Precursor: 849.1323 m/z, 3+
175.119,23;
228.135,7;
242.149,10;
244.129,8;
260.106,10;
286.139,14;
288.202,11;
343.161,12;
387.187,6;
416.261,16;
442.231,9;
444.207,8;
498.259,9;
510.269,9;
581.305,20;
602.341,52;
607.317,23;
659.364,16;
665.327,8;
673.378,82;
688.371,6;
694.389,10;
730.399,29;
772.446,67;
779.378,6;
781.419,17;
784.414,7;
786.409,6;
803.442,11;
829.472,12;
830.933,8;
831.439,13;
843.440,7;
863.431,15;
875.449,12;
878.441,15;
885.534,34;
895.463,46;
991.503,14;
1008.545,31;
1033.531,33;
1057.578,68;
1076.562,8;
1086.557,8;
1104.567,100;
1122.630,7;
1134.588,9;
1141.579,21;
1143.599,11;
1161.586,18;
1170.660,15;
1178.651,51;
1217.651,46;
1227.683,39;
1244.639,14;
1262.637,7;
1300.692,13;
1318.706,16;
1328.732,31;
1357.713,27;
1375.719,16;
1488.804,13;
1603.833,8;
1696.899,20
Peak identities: y1 at 175.119; y2 at 288.202; y3 at 416.261; y4 at 602.341; y5 at 673.378; y6 at 772.446; y7 at 885.534; y8 at 1057.578; y9 at 1170.660; y10 at 1227.683; y11 at 1328.732; b2 at 242.149; b5 at 607.317; b7 at 803.442; b9 at 1033.531; b10 at 1104.567; b11 at 1217.651; b12 at 1318.706; b13 at 1375.719; b13^2 at 688.371; b14 at 1488.804; b15^2 at 830.933; b7-17 at 786.409; b10-18 at 1086.557; b12-18 at 1300.692; b13-18 at 1357.713; int(QV) at 228.135; int(LD(+57.02)) at 286.139; int(GLD(+57.02)) at 343.161; int(TGLD(+57.02)) at 444.207; int(PVTEA) at 498.259; b15^2 M+1 at 831.439
Match: LQVEHPVTEAITGLD(+57.02)LVAWQIR
Conf.: 0.90
PTMs: carbamidomethylation on D15; Explained intensity: 64%; Bond coverage: 16 of 21; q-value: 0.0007; Residues the ladder does not order: L1-Q2, V3-H5, P6-V7, T8-E9

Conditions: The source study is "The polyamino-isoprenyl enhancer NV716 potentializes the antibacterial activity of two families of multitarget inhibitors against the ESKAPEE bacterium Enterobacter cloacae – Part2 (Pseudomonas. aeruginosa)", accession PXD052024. Source species: Pseudomonas aeruginosa BWHPSA046. Recorded for this sample: strain: PAO1; material: total cell lysate; extract: streptavidin enrichment of desthiobiotin-clicked proteins. The protease here was trypsin. Acquired on Q Exactive Plus. Fragment m/z values are singly charged equivalents where a charge could be assigned, and as recorded otherwise.